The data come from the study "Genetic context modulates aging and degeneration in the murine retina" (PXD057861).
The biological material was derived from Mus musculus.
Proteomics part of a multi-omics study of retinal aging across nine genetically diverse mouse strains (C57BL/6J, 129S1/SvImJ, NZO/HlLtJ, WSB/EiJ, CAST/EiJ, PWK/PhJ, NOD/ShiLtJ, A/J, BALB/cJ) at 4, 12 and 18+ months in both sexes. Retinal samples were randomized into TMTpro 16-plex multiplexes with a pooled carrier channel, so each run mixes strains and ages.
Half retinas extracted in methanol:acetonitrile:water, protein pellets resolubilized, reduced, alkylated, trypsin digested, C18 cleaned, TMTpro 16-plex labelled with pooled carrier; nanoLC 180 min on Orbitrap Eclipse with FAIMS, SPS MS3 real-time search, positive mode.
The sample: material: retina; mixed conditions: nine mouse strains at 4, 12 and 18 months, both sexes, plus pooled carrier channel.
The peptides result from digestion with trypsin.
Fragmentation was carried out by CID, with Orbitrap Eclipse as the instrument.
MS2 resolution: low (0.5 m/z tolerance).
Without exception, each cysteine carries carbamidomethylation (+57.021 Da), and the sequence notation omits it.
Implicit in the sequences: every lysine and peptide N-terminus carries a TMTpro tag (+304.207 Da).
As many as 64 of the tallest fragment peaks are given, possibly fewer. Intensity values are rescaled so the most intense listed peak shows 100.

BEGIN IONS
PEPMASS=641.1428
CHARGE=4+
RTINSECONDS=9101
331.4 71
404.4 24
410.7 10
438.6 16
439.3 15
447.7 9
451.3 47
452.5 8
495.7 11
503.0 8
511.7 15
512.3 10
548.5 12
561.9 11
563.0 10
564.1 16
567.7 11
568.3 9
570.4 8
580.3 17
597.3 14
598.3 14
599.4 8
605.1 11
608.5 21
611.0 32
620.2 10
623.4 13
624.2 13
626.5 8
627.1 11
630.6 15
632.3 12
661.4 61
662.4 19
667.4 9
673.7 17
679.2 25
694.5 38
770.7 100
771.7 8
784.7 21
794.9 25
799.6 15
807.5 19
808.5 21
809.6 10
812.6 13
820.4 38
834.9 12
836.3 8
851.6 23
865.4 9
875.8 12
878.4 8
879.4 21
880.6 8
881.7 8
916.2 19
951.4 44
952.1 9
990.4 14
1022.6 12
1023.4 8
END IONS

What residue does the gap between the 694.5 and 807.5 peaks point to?
The residue matching the gap of 113.0 is leucine or isoleucine (L/I), residue mass 113.1.

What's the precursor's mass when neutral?
2560.542 Da, which is the difference m/z − 1.00728 multiplied by 4.

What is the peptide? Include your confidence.
EIFLSQPILLELEAPLK
Assignment confidence: very high

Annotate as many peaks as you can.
{"y3^2": 331.4, "y1": 451.3, "y1+i": 452.5, "y3": 661.4, "y3+i": 662.4, "b3": 694.5, "y11^2": 770.7, "b4": 807.5, "b14^2": 951.4, "b6": 1022.6, "b6+i": 1023.4}

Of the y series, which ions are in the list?
y1, y3 and y11.